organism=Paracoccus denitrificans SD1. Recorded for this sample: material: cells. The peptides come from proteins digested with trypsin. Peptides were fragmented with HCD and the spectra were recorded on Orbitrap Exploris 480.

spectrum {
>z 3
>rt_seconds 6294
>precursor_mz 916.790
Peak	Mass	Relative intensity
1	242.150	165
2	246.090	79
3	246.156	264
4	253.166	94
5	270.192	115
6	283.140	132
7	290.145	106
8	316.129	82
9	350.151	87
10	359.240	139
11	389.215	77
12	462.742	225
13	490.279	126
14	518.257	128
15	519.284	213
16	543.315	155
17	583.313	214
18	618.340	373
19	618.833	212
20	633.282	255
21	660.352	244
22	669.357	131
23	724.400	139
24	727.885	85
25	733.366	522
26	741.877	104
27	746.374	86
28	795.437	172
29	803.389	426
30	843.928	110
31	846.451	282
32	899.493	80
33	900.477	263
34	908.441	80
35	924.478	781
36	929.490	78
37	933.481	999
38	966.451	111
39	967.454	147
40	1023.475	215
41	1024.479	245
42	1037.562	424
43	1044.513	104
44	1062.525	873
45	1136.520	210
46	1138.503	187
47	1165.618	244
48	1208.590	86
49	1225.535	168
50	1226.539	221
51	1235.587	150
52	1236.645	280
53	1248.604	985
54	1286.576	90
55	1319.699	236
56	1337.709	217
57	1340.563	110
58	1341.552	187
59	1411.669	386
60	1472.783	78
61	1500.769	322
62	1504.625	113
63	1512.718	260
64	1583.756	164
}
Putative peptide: LRPEVEAELQATYWESLDQMLAR 99%
Modified residues: none
Monoisotopic mass: 2747.3589 Da
Explained intensity: 70%
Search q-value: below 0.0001
Source protein: Glyoxylate reductase (Pden_1941, A1B3E0)
Location: 192-214
Precursor neutral mass: 2747.348 Da
Order not shown by the fragments: L1-R2, P3-E6, A22-R23
Matched peaks:
* 242.150 = internal LQ
* 246.156 = y2
* 253.166 = b2-NH3
* 270.192 = b2
* 316.129 = internal WE
* 350.151 = internal YW
* 359.240 = y3
* 389.215 = b7-H2O^2
* 462.742 = b8^2
* 490.279 = y4
* 519.284 = b9^2
* 583.313 = b10^2
* 618.340 = y5
* 618.833 = b11^2
* 660.352 = b12-H2O^2
* 669.357 = b12^2
* 724.400 = b6
* 733.366 = y6
* 741.877 = b13-H2O^2
* 795.437 = b7
* 843.928 = b14^2
* 846.451 = y7
* 908.441 = b15^2
* 924.478 = b8
* 933.481 = y8
* 1037.562 = b9
* 1044.513 = y9-H2O
* 1062.525 = y9
* 1165.618 = b10
* 1248.604 = y10
* 1319.699 = b12-H2O
* 1337.709 = b12
* 1411.669 = y11
* 1472.783 = a13
* 1500.769 = b13
* 1512.718 = y12
* 1583.756 = y13